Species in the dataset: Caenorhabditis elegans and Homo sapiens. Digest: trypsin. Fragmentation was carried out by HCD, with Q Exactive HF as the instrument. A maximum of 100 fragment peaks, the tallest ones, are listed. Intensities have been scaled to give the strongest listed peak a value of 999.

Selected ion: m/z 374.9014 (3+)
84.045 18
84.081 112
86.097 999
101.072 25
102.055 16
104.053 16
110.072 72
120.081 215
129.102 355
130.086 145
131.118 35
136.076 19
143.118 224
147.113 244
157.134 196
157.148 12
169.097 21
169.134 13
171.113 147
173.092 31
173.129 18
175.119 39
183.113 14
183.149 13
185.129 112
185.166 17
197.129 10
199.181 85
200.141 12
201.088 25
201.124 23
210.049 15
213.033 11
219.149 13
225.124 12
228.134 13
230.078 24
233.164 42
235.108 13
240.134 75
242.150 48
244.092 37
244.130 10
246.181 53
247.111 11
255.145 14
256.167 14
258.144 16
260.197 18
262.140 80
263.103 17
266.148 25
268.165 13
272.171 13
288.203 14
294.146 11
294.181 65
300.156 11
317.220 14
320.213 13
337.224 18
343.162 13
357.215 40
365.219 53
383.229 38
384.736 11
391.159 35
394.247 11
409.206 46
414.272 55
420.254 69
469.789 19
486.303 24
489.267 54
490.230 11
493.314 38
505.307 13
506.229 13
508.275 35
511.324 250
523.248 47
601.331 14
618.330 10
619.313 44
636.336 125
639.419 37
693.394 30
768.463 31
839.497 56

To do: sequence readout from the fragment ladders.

Given a precursor m/z of 374.9014 and a charge of 3+, the neutral mass equals 1121.682 Da.

y-ion series, C-terminus onward, starting at 19.018 (water plus a proton):
y1 147.113: +128.095 = K
y2 246.181: +99.068 = V
y3 317.220: +71.039 = A
y4 414.272: +97.052 = P
y5 511.324: +97.052 = P
y6 639.419: +128.095 = K
y7 768.463: +129.044 = E
y8 839.497: +71.034 = A
Taking the last y ion from MH+ leaves 283.19 = a gap, left open

That gives <gap 283.19>AEKPPAVK; these steps do not settle the rest.

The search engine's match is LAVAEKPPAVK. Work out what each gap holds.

The gap of 283.19 is LAV, calculated 283.190.
Peptide mass: 1121.681 Da (calculated).

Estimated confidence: confident
Fragment matches: y1 at 147.113, y2 at 246.181, y3 at 317.220, y4 at 414.272, y5 at 511.324, y5(2+) at 256.167, y6 at 639.419, y6(2+) at 320.213, y7 at 768.463, y7(2+) at 384.736, y8 at 839.497, y8(2+) at 420.254, y9(2+) at 469.789, y10(2+) at 505.307, b2 at 185.129, y1-H2O at 129.102, y1-NH3 at 130.086, b4-H2O at 337.224, a2 at 157.134, internal AV-CO at 143.118, internal PA at 169.097, internal AV at 171.113, internal AE-CO at 173.092, internal AE at 201.088, internal EK-H2O at 240.134, internal AVA at 242.150, internal EK at 258.144, internal PAV at 268.165, internal VAE at 300.156, internal PPAV at 365.219, internal KPPA at 394.247, E-H2O immonium at 84.045, K-NH3 immonium at 84.081, L/I immonium at 86.097, E immonium at 102.055